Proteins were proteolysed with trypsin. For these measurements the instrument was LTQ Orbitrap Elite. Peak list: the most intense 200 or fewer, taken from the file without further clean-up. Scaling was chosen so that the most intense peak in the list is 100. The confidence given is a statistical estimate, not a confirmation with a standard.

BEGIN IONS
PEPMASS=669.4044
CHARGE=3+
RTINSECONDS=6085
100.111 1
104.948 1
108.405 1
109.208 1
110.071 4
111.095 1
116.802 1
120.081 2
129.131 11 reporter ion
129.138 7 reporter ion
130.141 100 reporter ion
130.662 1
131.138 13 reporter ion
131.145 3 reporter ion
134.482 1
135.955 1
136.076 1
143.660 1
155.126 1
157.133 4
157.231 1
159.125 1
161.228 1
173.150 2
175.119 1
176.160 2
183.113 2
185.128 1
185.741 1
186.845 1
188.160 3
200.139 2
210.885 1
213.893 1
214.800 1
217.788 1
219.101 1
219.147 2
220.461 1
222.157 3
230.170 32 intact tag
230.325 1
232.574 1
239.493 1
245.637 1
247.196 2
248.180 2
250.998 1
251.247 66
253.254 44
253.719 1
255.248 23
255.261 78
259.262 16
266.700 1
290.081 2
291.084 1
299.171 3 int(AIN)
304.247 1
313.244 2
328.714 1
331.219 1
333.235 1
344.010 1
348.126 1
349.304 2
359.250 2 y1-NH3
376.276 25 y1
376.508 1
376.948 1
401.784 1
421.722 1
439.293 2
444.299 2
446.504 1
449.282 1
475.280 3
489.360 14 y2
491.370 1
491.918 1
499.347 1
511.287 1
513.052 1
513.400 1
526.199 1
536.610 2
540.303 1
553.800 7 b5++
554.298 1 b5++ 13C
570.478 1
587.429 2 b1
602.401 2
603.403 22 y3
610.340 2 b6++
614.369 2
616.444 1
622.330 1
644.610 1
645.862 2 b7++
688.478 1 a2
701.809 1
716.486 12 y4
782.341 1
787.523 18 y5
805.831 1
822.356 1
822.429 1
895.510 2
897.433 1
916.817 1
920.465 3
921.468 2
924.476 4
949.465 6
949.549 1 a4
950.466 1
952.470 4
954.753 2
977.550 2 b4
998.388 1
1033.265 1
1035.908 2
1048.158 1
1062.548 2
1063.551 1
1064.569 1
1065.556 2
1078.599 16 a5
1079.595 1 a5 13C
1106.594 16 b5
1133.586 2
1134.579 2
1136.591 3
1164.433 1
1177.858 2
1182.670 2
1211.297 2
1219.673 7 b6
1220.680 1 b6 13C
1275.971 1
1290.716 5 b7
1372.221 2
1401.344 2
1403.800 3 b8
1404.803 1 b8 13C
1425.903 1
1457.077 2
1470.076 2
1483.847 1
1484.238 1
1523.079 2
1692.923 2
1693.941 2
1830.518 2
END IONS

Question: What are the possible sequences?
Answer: (+229.16)-K(+229.16)ETC(+57.02)EIAINIK(+229.16)
Confidence in the match: 85%
Also possible: (+229.16)-K(+229.16)TEC(+57.02)EIAINIK(+229.16) (prob. 15%)

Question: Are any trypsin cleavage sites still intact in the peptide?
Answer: 1 missed: after K1.

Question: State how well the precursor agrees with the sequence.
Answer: The calculated m/z equals 669.4023; accordingly, the error equals +3.2 ppm.